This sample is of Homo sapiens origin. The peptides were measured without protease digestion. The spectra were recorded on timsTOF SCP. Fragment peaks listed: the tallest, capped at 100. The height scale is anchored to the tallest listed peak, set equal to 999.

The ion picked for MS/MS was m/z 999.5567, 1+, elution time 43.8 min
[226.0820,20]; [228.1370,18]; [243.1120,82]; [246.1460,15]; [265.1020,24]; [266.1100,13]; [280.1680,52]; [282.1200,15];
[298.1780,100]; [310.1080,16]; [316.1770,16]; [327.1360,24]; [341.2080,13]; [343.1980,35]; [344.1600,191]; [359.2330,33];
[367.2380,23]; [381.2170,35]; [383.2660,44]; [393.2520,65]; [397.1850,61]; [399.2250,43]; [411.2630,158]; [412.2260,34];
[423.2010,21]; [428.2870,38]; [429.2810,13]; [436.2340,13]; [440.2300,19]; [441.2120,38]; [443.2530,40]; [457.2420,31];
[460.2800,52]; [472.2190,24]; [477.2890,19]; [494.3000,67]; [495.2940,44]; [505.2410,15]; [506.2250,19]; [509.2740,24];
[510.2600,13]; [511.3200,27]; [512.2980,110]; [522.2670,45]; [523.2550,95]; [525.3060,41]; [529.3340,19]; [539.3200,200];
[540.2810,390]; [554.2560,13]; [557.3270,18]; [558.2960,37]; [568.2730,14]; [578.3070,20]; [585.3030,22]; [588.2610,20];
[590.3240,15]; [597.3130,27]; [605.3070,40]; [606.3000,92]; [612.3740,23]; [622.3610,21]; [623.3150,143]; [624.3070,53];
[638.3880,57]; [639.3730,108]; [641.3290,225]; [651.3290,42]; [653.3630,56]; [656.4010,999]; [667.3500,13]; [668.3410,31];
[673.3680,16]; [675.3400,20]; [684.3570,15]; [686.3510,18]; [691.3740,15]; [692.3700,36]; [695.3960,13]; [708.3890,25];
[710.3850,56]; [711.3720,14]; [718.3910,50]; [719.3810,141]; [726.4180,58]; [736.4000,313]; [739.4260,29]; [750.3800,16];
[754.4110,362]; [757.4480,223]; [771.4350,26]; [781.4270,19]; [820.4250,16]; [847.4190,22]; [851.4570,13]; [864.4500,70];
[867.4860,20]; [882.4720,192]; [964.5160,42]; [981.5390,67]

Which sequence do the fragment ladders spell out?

The precursor has m/z 999.5567 and charge 1+, which gives a neutral mass of 998.549 Da.

y-ion series, C-terminus onward, starting at 19.018 (water plus a proton):
y2 246.1460: +227.1282 = a mass that would fit A + R, or L/I + N, or Q + V
y3 359.2330: +113.0870 = L/I
y4 460.2800: +101.0470 = T
y6 656.4010: +196.1210 = a mass that would fit P + V
y7 757.4480: +101.0470 = T
Last y ion to MH+: 242.11 = a mass that would fit E + L/I, or N + Q

The b series is read from the N-terminus and starts from a proton (1.007):
b2 243.1120: +242.1047 = a mass that would fit N + Q
b3 344.1600: +101.0480 = T
b4 441.2120: +97.0520 = P
b5 540.2810: +99.0690 = V
b6 641.3290: +101.0480 = T
b7 754.4110: +113.0820 = L/I
b8 882.4720: +128.0610 = Q
Final b -> MH+ less water: 99.07 = V

Partial sequence: <242.1047>TPVTLQV. L = Leu or Ile.

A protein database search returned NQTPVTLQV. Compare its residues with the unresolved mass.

NQ accounts for the 242.1047 gap (calc. 242.102).
The peptide's calculated mass is 998.540 Da.

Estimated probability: 0.99
Fragment annotation: 228.1370 -> y2-H2O | 243.1120 -> b2 | 246.1460 -> y2 | 280.1680 -> internal TPV-H2O | 298.1780 -> internal TPV | 343.1980 -> internal TLQ | 344.1600 -> b3 | 359.2330 -> y3 | 399.2250 -> internal TPVT | 411.2630 -> internal PVTL | 423.2010 -> b4-H2O | 441.2120 -> b4 | 443.2530 -> y4-NH3 | 460.2800 -> y4 | 522.2670 -> b5-H2O | 523.2550 -> b5-NH3 | 539.3200 -> internal PVTLQ | 540.2810 -> b5 | 623.3150 -> b6-H2O | 624.3070 -> b6-NH3 | 638.3880 -> y6-H2O | 639.3730 -> y6-NH3 | 641.3290 -> b6 | 656.4010 -> y6 | 726.4180 -> a7 | 736.4000 -> b7-H2O | 754.4110 -> b7 | 757.4480 -> y7 | 882.4720 -> b8 | 981.5390 -> precursor-H2O